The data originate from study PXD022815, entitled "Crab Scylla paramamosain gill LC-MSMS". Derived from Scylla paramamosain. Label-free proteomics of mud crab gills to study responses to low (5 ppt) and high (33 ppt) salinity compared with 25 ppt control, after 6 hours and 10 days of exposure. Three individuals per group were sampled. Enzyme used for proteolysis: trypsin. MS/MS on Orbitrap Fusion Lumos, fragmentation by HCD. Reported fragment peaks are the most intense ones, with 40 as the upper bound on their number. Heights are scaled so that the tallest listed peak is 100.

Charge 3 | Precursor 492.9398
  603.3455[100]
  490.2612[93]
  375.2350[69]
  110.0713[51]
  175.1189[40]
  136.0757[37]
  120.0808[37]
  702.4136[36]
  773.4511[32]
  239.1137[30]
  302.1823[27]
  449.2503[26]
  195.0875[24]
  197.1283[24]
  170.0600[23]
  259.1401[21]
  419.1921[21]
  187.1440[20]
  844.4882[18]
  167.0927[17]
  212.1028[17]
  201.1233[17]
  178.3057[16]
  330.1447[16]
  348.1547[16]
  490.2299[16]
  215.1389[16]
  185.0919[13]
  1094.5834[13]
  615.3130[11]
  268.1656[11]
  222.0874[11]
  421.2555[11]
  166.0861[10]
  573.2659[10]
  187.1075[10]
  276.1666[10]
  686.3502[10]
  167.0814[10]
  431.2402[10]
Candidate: LTAPSYAAVIDVTR
Assignment confidence: 0.99
Modified residues: none
Formula: C66H109N17O21
Calculated monoisotopic mass: 1475.7984 Da
Share of listed intensity explained: 67%
Cleavages seen: 10 of 13
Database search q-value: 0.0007
Neutral mass: 1475.798 Da
Annotated peaks: immonium Y (136.0757); internal-PS-H2O (167.0814); y1 (175.1189); internal-PS (185.0919); a2 (187.1440); b2-H2O (197.1283); internal-VT (201.1233); b2 (215.1389); y2-NH3 (259.1401); b3-H2O (268.1656); y2 (276.1666); internal-PSY-H2O (330.1447); internal-PSY (348.1547); y3 (375.2350); internal-APSY (419.1921); internal-PSYAA (490.2299); y4 (490.2612); y5 (603.3455); b6-H2O (615.3130); b7-H2O (686.3502); y6 (702.4136); y7 (773.4511); y8 (844.4882); y10 (1094.5834)